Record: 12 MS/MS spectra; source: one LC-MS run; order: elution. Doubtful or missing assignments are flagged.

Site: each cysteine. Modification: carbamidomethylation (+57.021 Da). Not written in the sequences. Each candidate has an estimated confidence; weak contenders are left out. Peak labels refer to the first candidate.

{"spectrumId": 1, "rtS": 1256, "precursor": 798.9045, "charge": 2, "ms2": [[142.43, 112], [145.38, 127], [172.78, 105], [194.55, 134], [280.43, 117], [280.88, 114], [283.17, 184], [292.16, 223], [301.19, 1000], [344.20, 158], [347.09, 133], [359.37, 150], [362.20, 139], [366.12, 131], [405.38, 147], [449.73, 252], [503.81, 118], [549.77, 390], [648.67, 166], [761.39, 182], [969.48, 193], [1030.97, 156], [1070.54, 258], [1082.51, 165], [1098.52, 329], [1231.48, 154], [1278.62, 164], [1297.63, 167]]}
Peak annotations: 301.19 y3, 549.77 b9++, 1098.52 b9, 1070.54 a9, 449.73 b7++, 969.48 b8, 283.17 y3-H2O, 761.39 b6, 1278.62 b11-H2O
Proposed peptides:
#1 REALQYHAEPTPGK - 90%
PTMs: none | Formula: C70H109N21O22 | Calculated monoisotopic mass: 1595.8056 Da | Explained intensity: 52% | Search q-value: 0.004

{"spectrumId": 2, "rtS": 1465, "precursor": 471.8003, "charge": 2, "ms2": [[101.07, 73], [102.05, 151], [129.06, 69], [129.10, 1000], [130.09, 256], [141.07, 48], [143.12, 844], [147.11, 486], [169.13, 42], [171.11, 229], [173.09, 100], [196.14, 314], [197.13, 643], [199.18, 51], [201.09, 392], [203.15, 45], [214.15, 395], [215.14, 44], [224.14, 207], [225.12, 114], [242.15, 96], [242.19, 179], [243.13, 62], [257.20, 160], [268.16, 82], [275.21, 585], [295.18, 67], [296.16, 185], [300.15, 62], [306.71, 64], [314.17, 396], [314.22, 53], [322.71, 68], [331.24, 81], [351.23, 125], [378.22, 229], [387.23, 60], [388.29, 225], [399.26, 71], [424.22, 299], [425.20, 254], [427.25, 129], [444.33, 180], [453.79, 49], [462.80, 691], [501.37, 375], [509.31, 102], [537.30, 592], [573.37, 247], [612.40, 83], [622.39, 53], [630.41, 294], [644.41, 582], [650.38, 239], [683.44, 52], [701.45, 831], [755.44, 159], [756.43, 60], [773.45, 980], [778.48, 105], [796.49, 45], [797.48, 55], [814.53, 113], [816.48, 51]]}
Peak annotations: 129.10 y1-H2O, 701.45 y6, 462.80 precursor-H2O++, 537.30 b5-H2O, 275.21 y2, 147.11 y1, 314.17 int. LAE, 214.15 a2, 201.09 int. AE, 501.37 y4, 424.22 b4-H2O, 630.41 y5, 130.09 y1-NH3, 425.20 b4-NH3, 650.38 b6-H2O, 388.29 y3, 224.14 b2-H2O, 296.16 b3-NH3, 242.19 int. IK, 257.20 y2-H2O, 102.05 imm. E, 427.25 int. LAEL, 351.23 y6++, 225.12 b2-NH3, 814.53 y7, 778.48 b7-H2O, 173.09 int. AE-CO, 242.15 b2, 612.40 y5-H2O, 101.07 a1, 399.26 y7-NH3++, 295.18 b3-H2O, 306.71 y5-H2O++, 243.13 int. EL, 683.44 y6-H2O, 796.49 b7, 215.14 int. EL-CO
Proposed peptides:
#1 QLAELIKK - 50%
#2 QIAELLKK - 50%

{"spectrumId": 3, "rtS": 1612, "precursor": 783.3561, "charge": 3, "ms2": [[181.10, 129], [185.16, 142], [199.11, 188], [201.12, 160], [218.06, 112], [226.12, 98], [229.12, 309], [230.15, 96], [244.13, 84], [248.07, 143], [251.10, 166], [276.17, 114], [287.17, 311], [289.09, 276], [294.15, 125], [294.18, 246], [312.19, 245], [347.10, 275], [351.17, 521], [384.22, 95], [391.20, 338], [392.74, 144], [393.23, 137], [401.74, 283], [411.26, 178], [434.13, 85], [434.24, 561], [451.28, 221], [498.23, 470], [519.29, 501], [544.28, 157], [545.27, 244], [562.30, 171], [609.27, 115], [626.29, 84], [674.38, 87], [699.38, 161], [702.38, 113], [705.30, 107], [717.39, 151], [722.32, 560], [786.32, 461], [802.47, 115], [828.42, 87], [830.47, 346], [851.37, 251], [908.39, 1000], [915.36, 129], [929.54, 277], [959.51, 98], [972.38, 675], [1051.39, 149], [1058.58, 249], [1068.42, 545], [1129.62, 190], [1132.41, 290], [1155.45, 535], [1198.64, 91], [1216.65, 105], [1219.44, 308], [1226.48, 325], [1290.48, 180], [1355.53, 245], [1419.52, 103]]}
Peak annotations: 908.39 y8-CH4SO, 972.38 y8, 434.24 y4-CH4SO, 722.32 y6-CH4SO, 1068.42 y9-CH4SO, 1155.45 y10-CH4SO, 351.17 y3, 519.29 b4, 498.23 y4, 786.32 y6, 830.47 b7, 391.20 b3, 1226.48 y11-CH4SO, 287.17 y3-CH4SO, 1219.44 y10, 1132.41 y9, 929.54 b8, 347.10 int. CGE, 851.37 y7-CH4SO, 1058.58 b9, 294.18 int. PTI-H2O, 312.19 int. PTI, 1355.53 y12-CH4SO, 1129.62 b10, 1290.48 y11, 411.26 int. PTIV, 562.30 y5-CH4SO, 699.38 b6-H2O, 717.39 b6, 915.36 y7, 294.15 y2, 609.27 y5-NH3, 802.47 a7, 276.17 b2, 1216.65 b11, 1419.52 y12, 230.15 y2-CH4SO, 1198.64 b11-H2O, 434.13 int. SCGE, 626.29 y5
Proposed peptides:
#1 KFDKPTIVEASCGECQFGM(ox)K - 99%
PTMs: oxidation on M19 | Formula: C100H158N26O33S3 | Calculated monoisotopic mass: 2347.0647 Da | Explained intensity: 76% | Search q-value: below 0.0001

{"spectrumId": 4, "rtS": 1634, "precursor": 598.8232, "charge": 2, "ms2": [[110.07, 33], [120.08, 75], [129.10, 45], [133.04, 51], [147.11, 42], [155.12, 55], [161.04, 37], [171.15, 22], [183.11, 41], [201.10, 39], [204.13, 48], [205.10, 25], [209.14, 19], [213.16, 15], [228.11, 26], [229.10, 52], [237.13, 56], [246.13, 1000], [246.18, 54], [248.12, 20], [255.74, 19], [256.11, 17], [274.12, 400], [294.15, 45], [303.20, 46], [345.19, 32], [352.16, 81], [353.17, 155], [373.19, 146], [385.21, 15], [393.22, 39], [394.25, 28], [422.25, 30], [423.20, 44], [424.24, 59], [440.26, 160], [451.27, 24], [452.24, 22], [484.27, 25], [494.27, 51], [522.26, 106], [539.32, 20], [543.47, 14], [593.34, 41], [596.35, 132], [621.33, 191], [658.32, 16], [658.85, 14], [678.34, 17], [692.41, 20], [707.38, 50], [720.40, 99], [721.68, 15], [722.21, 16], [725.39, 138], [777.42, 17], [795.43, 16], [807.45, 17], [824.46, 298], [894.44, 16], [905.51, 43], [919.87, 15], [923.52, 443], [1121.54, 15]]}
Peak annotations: 246.13 a2, 923.52 y9, 274.12 b2, 824.46 y8, 440.26 y4, 373.19 b3, 725.39 y7, 596.35 y6, 237.13 int. VH, 133.04 a1, 707.38 y7-H2O, 204.13 y2, 303.20 y3, 294.15 int. GVH, 129.10 y1-H2O, 423.20 int. EGVH, 905.51 y9-H2O, 147.11 y1, 393.22 int. GVHV, 110.07 imm. H, 345.19 a3, 422.25 y4-H2O, 539.32 y5, 209.14 int. VH-CO, 256.11 b2-H2O, 658.32 b6, 894.44 b8, 385.21 int. VVEG, 213.16 int. IV
Proposed peptides:
#1 CIVVEGVHVGK - 99%
PTMs: only the fixed ones | Formula: C52H89N15O15S | Calculated monoisotopic mass: 1195.6383 Da | Explained intensity: 69% | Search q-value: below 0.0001

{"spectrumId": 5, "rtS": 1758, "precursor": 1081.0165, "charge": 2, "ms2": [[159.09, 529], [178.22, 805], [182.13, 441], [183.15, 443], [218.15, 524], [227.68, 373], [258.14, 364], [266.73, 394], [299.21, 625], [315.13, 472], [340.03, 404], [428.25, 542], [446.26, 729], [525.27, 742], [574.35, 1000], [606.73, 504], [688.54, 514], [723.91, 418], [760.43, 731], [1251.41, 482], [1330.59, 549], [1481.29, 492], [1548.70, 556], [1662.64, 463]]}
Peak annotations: 574.35 y5, 525.27 b5-NH3, 760.43 y6, 446.26 y4, 299.21 b3, 1548.70 y13, 1330.59 b12, 428.25 b4, 159.09 imm. W, 218.15 y2, 315.13 int. ENA, 182.13 b2-H2O
Proposed peptides:
#1 KAVENAEDDTEQAWKDLAK - 90%
PTMs: none | Formula: C92H145N25O35 | Calculated monoisotopic mass: 2160.0335 Da | Explained intensity: 57% | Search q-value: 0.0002

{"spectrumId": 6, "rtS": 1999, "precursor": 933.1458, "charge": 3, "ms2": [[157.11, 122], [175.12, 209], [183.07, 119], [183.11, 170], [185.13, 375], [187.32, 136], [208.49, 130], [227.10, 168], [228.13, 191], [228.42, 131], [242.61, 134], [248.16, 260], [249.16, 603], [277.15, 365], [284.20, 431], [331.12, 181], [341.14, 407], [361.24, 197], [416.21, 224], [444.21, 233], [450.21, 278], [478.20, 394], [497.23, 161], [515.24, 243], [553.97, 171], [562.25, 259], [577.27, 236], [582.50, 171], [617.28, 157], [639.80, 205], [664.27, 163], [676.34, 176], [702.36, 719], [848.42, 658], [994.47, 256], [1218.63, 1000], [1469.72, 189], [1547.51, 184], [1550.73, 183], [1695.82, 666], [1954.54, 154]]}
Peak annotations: 1218.63 y10, 702.36 y6, 1695.82 y14, 848.42 y14++, 249.16 a2, 284.20 int. AIV, 341.14 int. PEN, 478.20 int. PENH, 185.13 int. LA, 277.15 b2, 248.16 y2, 444.21 int. TDNL, 361.24 y3, 228.13 int. NL, 1469.72 y12, 331.12 int. TDN, 227.10 int. PE
Proposed peptides:
#1 IYTDNLAIVVPENHPYQKPEDLTK - 90%
PTMs: none | Formula: C127H197N31O40 | Calculated monoisotopic mass: 2796.4334 Da | Explained intensity: 62% | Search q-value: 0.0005

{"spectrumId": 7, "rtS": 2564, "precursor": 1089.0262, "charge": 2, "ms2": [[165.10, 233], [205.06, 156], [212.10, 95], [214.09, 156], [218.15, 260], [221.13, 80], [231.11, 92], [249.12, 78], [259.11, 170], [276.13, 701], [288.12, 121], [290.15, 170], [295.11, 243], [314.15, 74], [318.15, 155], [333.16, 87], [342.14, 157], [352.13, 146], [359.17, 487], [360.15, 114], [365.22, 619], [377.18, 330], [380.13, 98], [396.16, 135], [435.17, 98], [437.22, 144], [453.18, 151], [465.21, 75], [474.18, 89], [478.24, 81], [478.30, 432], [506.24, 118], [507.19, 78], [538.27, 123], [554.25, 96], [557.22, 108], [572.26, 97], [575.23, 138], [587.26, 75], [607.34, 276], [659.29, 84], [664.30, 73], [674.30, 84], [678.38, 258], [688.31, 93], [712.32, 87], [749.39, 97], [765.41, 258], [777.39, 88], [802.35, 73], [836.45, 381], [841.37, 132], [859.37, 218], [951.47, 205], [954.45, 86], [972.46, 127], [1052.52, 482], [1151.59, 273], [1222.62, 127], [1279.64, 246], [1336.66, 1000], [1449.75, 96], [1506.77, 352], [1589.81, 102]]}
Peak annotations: 1336.66 y14, 276.13 b2, 365.22 y3, 359.17 b3-H2O, 1052.52 y10, 478.30 y4, 836.45 y8, 1506.77 y16, 377.18 b3, 607.34 y5, 1151.59 y11, 218.15 y2, 765.41 y7, 678.38 y6, 1279.64 y13, 295.11 int. FM(ox), 951.47 y9, 259.11 b2-NH3, 205.06 int. M(ox)G, 318.15 int. M(ox)GI, 453.18 int. TFM(ox)G, 352.13 int. FM(ox)G, 396.16 int. TFM(ox), 1222.62 y12, 288.12 int. TDA, 506.24 b4-H2O, 360.15 b3-NH3, 1589.81 y17-CH4SO, 1449.75 y15, 231.11 int. TF-H2O, 777.39 b7-CH4SO, 221.13 int. TF-CO, 249.12 int. TF, 465.21 int. FM(ox)GI, 664.30 b6-CH4SO
Proposed peptides:
#1 FQTFM(ox)GIGGAVTDASAEIFAK - 99%
PTMs: oxidation on M5 | Formula: C98H149N23O31S | Calculated monoisotopic mass: 2176.0511 Da | Explained intensity: 73% | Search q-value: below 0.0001

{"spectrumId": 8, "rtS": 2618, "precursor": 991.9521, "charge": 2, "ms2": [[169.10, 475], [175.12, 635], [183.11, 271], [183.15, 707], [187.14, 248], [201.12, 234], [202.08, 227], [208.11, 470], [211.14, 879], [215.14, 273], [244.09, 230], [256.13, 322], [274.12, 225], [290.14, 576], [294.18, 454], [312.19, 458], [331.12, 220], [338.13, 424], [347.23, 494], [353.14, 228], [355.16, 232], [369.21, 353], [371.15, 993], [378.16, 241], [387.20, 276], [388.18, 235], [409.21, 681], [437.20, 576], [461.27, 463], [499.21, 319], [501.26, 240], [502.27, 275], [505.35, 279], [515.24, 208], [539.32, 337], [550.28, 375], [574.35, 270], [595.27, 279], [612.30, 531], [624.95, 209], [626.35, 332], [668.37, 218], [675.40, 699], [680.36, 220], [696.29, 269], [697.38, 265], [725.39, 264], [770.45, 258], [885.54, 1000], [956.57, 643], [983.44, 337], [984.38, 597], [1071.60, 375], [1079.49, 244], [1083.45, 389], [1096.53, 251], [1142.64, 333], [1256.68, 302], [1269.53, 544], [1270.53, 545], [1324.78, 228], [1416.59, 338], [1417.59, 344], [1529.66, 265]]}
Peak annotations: 175.12 y1, 984.38 y9, 290.14 y2, 437.20 b4-NH3, 1270.53 y11 13C, 1269.53 y11, 208.11 b2-H2O, 338.13 b3-NH3, 1083.45 y10, 550.28 b5-NH3, 1417.59 y12 13C, 1416.59 y12, 983.44 precursor-NH3++, 696.29 y6, 1529.66 y13, 355.16 b3
Proposed peptides:
#1 QPEVLFWVGCAGSFDDR - 99%
PTMs: only the fixed ones | Formula: C89H127N23O27S | Calculated monoisotopic mass: 1981.8992 Da | Explained intensity: 28% | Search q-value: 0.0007

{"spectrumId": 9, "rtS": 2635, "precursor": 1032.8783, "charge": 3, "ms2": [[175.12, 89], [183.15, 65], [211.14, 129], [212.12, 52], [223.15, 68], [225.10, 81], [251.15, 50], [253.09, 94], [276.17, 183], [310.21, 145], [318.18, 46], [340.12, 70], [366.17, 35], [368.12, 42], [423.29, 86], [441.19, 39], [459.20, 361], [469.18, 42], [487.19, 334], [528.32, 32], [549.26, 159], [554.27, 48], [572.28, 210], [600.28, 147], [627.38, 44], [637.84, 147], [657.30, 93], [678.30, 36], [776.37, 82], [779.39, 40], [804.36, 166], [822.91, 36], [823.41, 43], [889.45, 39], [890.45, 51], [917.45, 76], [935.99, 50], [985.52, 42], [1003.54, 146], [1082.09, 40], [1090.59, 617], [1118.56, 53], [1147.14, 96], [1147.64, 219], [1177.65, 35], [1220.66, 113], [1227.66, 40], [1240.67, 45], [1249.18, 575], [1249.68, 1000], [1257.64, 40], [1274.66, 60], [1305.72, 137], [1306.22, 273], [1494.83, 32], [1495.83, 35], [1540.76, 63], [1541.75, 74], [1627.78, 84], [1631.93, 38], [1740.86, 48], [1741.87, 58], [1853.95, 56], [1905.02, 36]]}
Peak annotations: 1249.68 y23++ 13C, 1090.59 y20++, 1249.18 y23++, 459.20 a4, 487.19 b4, 1306.22 y24++ 13C, 1147.64 y21++ 13C, 572.28 a5, 276.17 y2, 804.36 b7, 549.26 y5, 637.84 y11++, 600.28 b5, 1003.54 y9, 310.21 int. PLV, 1305.72 y24++, 211.14 int. IP, 1220.66 y22++, 1147.14 y21++, 253.09 int. DH, 657.30 b6, 175.12 y1, 423.29 int. IPLV, 1627.78 y15-NH3, 776.37 a7, 225.10 int. DH-CO, 917.45 b8, 1541.75 y14-NH3 13C, 340.12 int. SDH, 223.15 int. HI-CO, 183.15 int. IP-CO, 1540.76 y14-NH3, 1274.66 y11, 1741.87 y16-NH3 13C, 1853.95 y17-NH3, 1118.56 y10, 890.45 y8, 251.15 int. HI, 935.99 y17++, 1740.86 y16-NH3, 318.18 int. IGF, 1240.67 y23-NH3++, 823.41 y15++ 13C, 985.52 y18++, 469.18 b4-H2O, 779.39 y14++, 1082.09 y20-NH3++, 1257.64 y11-NH3, 889.45 a8, 678.30 y6, 822.91 y15++, 366.17 int. DHI
Proposed peptides:
#1 FSDHIGFIPLVIISPADRDLIVEGSETR - 99%
PTMs: none | Formula: C140H222N36O43 | Calculated monoisotopic mass: 3095.6291 Da | Explained intensity: 94% | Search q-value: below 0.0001

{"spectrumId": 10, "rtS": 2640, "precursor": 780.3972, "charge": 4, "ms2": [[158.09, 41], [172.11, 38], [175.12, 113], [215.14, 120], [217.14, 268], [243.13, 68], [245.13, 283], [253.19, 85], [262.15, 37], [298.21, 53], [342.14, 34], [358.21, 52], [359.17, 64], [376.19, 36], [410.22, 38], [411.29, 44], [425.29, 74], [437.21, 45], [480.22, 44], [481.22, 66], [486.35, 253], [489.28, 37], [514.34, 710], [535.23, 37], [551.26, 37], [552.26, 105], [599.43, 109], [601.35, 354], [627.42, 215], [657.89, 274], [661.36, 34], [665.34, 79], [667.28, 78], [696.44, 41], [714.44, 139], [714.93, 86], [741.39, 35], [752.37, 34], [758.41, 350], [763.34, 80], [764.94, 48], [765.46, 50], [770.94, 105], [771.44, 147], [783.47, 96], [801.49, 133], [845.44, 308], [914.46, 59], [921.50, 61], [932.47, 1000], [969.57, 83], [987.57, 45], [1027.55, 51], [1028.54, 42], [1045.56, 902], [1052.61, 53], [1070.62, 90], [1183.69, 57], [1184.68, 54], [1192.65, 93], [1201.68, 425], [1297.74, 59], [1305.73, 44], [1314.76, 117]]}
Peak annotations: 215.14 a2, 1192.65 y10, 243.13 b2, 921.50 y7, 1305.73 y11, 661.36 y5-H2O
Proposed peptides:
#1 IESGLNCGGHAFATDGLLLGTILEEFKQK - 60%

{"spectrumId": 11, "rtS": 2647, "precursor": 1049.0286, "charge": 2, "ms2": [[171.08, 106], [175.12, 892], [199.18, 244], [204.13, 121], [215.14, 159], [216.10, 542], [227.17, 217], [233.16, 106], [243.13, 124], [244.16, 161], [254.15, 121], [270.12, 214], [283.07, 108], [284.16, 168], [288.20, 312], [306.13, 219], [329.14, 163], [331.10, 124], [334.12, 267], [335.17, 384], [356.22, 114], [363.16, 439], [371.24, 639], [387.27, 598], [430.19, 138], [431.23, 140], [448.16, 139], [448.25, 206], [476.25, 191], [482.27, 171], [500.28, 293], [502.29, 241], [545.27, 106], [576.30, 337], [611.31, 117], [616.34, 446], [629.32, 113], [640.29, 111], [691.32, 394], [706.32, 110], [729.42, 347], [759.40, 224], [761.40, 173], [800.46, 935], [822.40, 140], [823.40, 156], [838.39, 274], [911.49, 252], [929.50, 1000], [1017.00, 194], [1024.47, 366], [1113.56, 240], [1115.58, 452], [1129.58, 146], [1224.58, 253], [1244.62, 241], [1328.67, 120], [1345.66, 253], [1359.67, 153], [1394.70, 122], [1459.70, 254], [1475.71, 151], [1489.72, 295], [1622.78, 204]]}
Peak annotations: 216.10 b3, 363.16 b4, 691.32 y6, 335.17 a4, 1024.47 y8, 576.30 y5, 838.39 y7, 1224.58 y10, 448.25 a5, 476.25 b5, 430.19 y4-H2O, 1394.70 y12, 204.13 y2
Proposed peptides:
#1 SGAFILNGISIWFDKEDGK - 99%
PTMs: none | Formula: C97H145N23O29 | Calculated monoisotopic mass: 2096.0579 Da | Explained intensity: 23% | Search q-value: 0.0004

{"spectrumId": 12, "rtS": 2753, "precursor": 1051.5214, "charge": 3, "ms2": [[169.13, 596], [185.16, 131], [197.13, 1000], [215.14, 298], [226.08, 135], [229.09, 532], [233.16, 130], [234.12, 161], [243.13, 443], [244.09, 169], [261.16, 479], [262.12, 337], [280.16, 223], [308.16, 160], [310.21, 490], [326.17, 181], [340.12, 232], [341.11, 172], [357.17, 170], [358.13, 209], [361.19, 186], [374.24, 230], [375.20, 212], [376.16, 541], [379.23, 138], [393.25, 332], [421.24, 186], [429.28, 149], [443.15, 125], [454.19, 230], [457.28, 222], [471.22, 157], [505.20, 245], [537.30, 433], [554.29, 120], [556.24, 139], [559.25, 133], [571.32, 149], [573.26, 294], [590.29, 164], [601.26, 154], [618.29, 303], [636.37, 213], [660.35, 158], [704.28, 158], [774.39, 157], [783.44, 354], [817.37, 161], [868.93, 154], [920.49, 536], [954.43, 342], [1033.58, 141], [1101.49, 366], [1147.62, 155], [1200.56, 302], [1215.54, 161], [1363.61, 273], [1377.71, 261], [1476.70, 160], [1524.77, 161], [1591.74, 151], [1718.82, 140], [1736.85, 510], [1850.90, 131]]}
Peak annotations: 376.16 int. NNF, 920.49 y7, 1736.85 y14, 310.21 int. PVI, 261.16 y2, 243.13 b2, 537.30 y4, 783.44 y6, 618.29 b5, 215.14 a2, 1377.71 y11, 505.20 int. ENNF, 340.12 int. ENN-H2O, 374.24 y3, 454.19 b4-NH3, 457.28 int. PVIF, 636.37 y5, 375.20 int. IFN, 358.13 int. ENN, 361.19 int. NFV, 326.17 int. VEP, 357.17 b3, 590.29 a5, 1524.77 y12, 308.16 int. VEP-H2O, 704.28 int. PDFTEN, 471.22 b4, 1147.62 y9, 868.93 y14++, 601.26 b5-NH3, 571.32 int. PVIFN, 1033.58 y8, 1850.90 y15
Proposed peptides:
#1 IENNFVEPVIFNPDFTENIHFVYLNK - 99%
PTMs: none | Formula: C149H214N34O42 | Calculated monoisotopic mass: 3151.5655 Da | Explained intensity: 53% | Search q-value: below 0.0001

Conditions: Sample source (organism): Flavobacterium johnsoniae UW101. Experimental condition: strain: UW101; material: soluble fraction; extract: SDS-PAGE gel bands, trypsin digest. The protease here was trypsin. Recorded on Orbitrap Fusion Lumos.